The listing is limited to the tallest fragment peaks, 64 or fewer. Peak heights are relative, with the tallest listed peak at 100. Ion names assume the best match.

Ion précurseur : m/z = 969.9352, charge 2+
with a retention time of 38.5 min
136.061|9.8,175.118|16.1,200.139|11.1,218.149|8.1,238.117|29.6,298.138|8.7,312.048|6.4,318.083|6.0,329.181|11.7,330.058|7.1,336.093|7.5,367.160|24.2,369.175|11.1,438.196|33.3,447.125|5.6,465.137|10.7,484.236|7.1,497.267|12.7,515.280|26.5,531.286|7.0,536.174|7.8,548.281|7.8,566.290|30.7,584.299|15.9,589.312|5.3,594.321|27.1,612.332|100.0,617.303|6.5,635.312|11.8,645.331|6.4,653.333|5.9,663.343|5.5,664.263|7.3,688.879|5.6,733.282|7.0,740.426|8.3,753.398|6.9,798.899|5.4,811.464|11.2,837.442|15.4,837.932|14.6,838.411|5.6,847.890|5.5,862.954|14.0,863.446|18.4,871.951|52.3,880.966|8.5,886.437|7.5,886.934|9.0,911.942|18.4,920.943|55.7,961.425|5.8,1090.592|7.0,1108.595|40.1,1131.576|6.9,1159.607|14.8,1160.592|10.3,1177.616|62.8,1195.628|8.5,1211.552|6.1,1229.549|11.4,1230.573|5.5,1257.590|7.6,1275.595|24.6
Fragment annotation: 218.149 [y2 +AK], 515.280 [y5 +PAE], 612.332 [y6 +P], 740.426 [y7 +K], 811.464 [y8 +A], 1108.595 [y11 +PAE], 1275.595 [y12 +S[Phospho]], 886.437 [y17++], 336.093 [b3 +S[Phospho]PA], 465.137 [b4 +E], 536.174 [b5 +A], 664.263 [b6 +K], 200.139 [y2-H2O], 329.181 [y3-H2O], 497.267 [y5-H2O], 594.321 [y6-H2O], 1090.592 [y11-H2O], 1177.616 [y12-H3PO4], 1257.590 [y12-H2O], 589.312 [y12-H3PO4++], 688.879 [y14-H3PO4++], 753.398 [y15-H3PO4++], 837.442 [y17-H3PO4++], 238.117 [b3-H3PO4], 318.083 [b3-H2O], 367.160 [b4-H3PO4], 447.125 [b4-H2O], 438.196 [b5-H3PO4], 566.290 [b6-H3PO4], 733.282 [b7-H3PO4], 1229.549 [b12-H3PO4], 847.890 [b17-H3PO4++], 920.943 [p-H3PO4++], 961.425 [p-NH3++], 298.138 [internal PAE], 369.175 [internal PAEA], 886.934 [y17++ 13C]
Best candidate: S[Phospho]PAEAKS[Phospho]PAEAKPPAEAK
Estimated confidence: 99%
Modifications: phosphorylation on S1 and phosphorylation on S7
Formula: C77H129N21O33P2
Mass error: +1.1 ppm
Matched intensity: 69%
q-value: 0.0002
From protein: Neurofilament heavy polypeptide (Nefh, P16884)
Position in protein: 714-731

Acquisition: Species in the dataset: Macaca mulatta and Rattus norvegicus. The digest was prepared with trypsin. The experiment used Q Exactive as its mass spectrometer.